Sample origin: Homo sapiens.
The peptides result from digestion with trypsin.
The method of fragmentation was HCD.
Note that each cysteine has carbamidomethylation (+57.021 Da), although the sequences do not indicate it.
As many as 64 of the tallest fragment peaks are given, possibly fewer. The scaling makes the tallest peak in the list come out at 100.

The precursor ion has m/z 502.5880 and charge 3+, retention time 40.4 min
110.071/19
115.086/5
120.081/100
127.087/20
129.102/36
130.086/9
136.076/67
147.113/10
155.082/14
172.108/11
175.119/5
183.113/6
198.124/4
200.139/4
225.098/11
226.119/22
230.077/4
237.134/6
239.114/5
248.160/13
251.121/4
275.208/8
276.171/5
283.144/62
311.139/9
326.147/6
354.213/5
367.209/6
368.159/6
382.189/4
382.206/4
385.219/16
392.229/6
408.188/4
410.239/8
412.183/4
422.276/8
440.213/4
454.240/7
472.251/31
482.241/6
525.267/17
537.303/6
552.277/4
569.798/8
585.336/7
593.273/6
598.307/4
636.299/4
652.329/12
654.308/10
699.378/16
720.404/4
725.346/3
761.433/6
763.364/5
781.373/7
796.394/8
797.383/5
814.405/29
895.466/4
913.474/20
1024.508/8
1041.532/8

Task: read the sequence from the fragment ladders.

The precursor m/z of 502.5880 at charge 3+ translates to a neutral mass of 1504.742 Da.

y ions: C-terminus first, starting mass water plus a proton (19.018):
y1 147.113: +128.095 = K
y2 248.160: +101.047 = T
y3 385.219: +137.059 = H
y4 472.251: +87.032 = S
y5 585.336: +113.085 = L/I
y6 699.378: +114.042 = N
y7 814.405: +115.027 = perhaps D
y8 913.474: +99.069 = V
y9 1041.532: +128.058 = Q
The whole peptide (MH+) lies 464.22 above the last y ion, matching residues left unassigned

Here is the b series, read from the N-terminus and starting from a proton (1.007):
b2 311.139: +310.132 = a gap that fits F + Y (order open)
b3 368.159: +57.020 = G
b5 593.273: +225.114 = a gap that fits P + Q (order open)

Given the precursor mass, the b ion at 368.159 and the y ion at 1041.532 break bonds that are 97.07 apart: P

Putting the steps together: {310.132}GPQV{115.027}NLSHTK. This is not a full sequence. Each L may be isoleucine.

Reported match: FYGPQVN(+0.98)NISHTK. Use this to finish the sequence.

FY accounts for the 310.132 gap (calc. 310.132).
N(+0.98) accounts for the 115.027 gap (calc. 115.027).
Its calculated mass is 1504.731 Da, and the precursor gives 1504.742.

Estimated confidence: 0.90
Peak labels:
- y1+, 147.11
- y2+, 248.16
- y3+, 385.22
- y4+, 472.25
- y5+, 585.34
- y6+, 699.38
- y7+, 814.41
- y8+, 913.47
- y9+, 1041.53
- y10++, 569.80
- y11++, 598.31
- b2+, 311.14
- b3+, 368.16
- b5+, 593.27
- y1-H2O+, 129.10
- y1-NH3+, 130.09
- y3-H2O+, 367.21
- y4-H2O+, 454.24
- y7-H2O+, 796.39
- y7-NH3+, 797.38
- y8-H2O+, 895.47
- y9-NH3+, 1024.51
- a2+, 283.14
- int GP-CO, 127.09
- int GP, 155.08
- int PQ-CO, 198.12
- int SH, 225.10
- int PQ, 226.12
- int N(+0.98)N, 230.08
- int HT, 239.11
- int SHT, 326.15
- int GPQV, 382.21
- int PQVN(+0.98), 440.21
- imm H, 110.07
- imm F, 120.08
- imm Y, 136.08